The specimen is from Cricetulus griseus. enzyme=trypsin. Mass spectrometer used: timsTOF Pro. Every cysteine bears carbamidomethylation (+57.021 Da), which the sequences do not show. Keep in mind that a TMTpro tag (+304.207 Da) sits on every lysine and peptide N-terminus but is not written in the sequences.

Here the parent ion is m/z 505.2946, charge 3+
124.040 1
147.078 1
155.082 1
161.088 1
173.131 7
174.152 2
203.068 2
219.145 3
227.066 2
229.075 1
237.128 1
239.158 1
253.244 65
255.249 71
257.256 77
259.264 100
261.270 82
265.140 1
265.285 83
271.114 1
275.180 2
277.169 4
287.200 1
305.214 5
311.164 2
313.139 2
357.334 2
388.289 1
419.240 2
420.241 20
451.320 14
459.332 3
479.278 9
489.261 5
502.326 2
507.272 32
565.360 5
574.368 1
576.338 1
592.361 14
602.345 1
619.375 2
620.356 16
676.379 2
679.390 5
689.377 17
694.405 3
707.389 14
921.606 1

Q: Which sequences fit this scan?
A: DSISIENK
P(correct): 0.99
Close rivals: none close

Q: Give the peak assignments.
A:
305.214	whole tag
420.241	b1
451.320	y1
479.278	a2
489.261	b2-H2O
507.272	b2
565.360	y2
592.361	a3
602.345	b3-H2O
620.356	b3
679.390	a4
689.377	b4-H2O
694.405	y3
707.389	b4

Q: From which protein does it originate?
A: peptidylprolyl isomerase (Fkbp9, G3HMQ0), residues 258 to 265.

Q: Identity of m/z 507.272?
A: At m/z 507.272: b2, corresponding to the first 2 residues (DS), charge 1+.